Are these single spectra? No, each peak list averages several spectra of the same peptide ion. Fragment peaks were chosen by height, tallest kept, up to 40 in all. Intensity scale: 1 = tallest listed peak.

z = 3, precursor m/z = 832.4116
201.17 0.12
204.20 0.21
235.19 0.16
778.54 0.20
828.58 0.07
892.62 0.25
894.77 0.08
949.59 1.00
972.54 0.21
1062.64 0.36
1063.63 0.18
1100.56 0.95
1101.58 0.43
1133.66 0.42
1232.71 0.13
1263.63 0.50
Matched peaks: 204.20 y(2) +GK; 778.54 y(8); 892.62 y(9) +N; 949.59 y(10) +G; 1062.64 y(11) +L; 1133.66 y(12) +A; 1232.71 y(13) +V; 972.54 b(9); 1100.56 b(11) +GA; 1263.63 b(12) +Y; 894.77 b(18)^2; 235.19 a(2); 1063.63 y(11) 13C; 1101.58 b(11) 13C
Interpretation: VYHLDSGAEGAYVALGNAGVAEFGK, 90%
Share of listed intensity explained: 96% | Backbone bonds with an ion: 10 of 24 | Residues the ladder does not order: V1-E9, G10-A11, G19-F23, G24-K25

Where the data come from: Species: Zea mays. For these spectra the fragmentation method was HCD. The fragment scans are low resolution (about ±0.5 m/z).